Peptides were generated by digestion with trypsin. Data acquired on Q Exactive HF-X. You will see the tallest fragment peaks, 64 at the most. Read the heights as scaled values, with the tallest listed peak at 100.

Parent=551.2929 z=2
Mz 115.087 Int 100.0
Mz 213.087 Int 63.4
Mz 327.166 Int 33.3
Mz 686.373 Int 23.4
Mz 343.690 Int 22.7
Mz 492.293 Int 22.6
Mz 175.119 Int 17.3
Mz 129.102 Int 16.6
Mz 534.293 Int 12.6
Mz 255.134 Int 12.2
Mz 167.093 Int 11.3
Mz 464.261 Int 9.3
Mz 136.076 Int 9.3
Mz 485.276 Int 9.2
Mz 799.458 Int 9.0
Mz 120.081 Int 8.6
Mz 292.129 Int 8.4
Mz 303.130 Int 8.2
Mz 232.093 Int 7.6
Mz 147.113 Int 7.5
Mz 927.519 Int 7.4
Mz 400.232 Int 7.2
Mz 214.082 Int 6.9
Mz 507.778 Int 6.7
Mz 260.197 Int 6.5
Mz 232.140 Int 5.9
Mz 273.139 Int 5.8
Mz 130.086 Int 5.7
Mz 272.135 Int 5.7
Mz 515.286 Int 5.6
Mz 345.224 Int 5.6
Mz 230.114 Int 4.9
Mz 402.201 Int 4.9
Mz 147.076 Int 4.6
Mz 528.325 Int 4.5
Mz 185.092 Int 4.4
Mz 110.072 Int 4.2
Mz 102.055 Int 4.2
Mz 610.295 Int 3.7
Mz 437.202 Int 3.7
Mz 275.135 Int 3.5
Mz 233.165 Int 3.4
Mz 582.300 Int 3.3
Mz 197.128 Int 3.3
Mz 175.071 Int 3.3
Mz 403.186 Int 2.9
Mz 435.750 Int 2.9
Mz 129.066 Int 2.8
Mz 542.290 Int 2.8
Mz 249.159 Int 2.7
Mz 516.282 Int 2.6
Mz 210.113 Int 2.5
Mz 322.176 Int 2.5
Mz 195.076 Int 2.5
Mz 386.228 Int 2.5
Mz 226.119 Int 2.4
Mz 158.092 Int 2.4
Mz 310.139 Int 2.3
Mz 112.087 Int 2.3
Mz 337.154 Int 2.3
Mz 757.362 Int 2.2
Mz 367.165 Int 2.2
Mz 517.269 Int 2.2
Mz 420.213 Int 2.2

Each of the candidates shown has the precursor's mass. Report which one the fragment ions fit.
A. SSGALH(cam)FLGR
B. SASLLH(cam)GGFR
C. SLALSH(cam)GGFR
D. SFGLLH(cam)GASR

Selected: A, SSGALH(cam)FLGR.

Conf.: 90%
Annotation: {"175.119": "y1", "232.140": "y2", "345.224": "y3", "492.293": "y4", "686.373": "y5", "343.690": "y5^2", "799.458": "y6", "400.232": "y6^2", "435.750": "y7^2", "927.519": "y8", "464.261": "y8^2", "507.778": "y9^2", "175.071": "b2", "232.093": "b3", "303.130": "b4", "610.295": "b6", "757.362": "b7", "158.092": "y1-NH3", "214.082": "b3-H2O", "147.076": "a2", "275.135": "a4", "582.300": "a6", "542.290": "p-H2O^2", "110.072": "imm H", "112.087": "imm R-NH3", "120.081": "imm F"}